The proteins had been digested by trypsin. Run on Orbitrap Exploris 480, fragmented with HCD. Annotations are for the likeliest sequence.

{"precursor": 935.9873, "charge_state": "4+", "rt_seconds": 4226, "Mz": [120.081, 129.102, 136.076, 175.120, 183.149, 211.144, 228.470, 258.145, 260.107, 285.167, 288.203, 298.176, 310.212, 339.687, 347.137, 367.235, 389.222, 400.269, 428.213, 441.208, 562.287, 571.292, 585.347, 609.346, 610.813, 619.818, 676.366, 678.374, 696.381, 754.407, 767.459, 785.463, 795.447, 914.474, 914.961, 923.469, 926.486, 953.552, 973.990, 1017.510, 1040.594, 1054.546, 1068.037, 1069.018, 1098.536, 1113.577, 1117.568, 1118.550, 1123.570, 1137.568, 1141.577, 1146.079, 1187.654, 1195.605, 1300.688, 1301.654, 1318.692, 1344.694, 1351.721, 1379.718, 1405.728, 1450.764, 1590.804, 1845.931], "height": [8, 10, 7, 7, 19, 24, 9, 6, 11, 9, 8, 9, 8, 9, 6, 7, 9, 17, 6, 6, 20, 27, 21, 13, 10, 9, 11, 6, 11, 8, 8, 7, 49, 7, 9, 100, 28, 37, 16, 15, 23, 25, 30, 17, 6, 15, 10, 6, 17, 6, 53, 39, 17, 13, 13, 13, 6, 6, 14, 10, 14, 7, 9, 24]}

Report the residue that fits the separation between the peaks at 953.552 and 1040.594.
Observed difference: 87.042. Matching residue: serine (S). Residue mass: 87.032.

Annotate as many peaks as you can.
400.269 y(3)+
585.347 y(5)+
785.463 y(7)+
953.552 y(9)+
1040.594 y(10)+
1187.654 y(11)+
1318.692 y(12)+
1405.728 y(13)+
1590.804 y(15)+
1845.931 y(18)+
923.469 y(18)++
973.990 y(19)++
1017.510 y(20)++
1068.037 y(21)++
1117.568 y(22)++
1146.079 y(23)++
1195.605 y(24)++
1300.688 y(26)++
285.167 b(2)+
609.346 b(5)+
696.381 b(6)+
795.447 b(7)+
926.486 b(8)+
1054.546 b(9)+
1141.577 b(10)+
571.292 b(10)++
619.818 b(11)++
1351.721 b(12)+
676.366 b(12)++
754.407 b(14)++
129.102 y(1)-H2O+
767.459 y(7)-H2O+
914.961 y(18)-NH3++
1137.568 y(23)-NH3++
678.374 b(6)-H2O+
339.687 b(6)-H2O++
389.222 b(7)-H2O++
1123.570 b(10)-H2O+
562.287 b(10)-H2O++
610.813 b(11)-H2O++
1113.577 a(10)+
183.149 internal-PL-CO
211.144 internal-PL
258.145 internal-GVT
260.107 internal-MQ
298.176 internal-SPL
310.212 internal-PLV
347.137 internal-MQS
367.235 internal-PLVG
441.208 internal-PGTGQ
120.081 imm(F)

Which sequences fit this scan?
RQPNISVMQSPLVGVTSTPGTGQSMFSPASIGQPRK [high]

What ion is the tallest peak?
The ion observed at m/z 923.469 is y(18)++. It represents the last 18 residues (PGTGQSMFSPASIGQPRK), charge 2+.

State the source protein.
Nucleoporin NUP35 (NUP35, Q8NFH5), residues 112 to 147.

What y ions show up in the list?
y3, y5, y7, y9, y10, y11, y12, y13, y15, y18, y19, y20, y21, y22, y23, y24 and y26.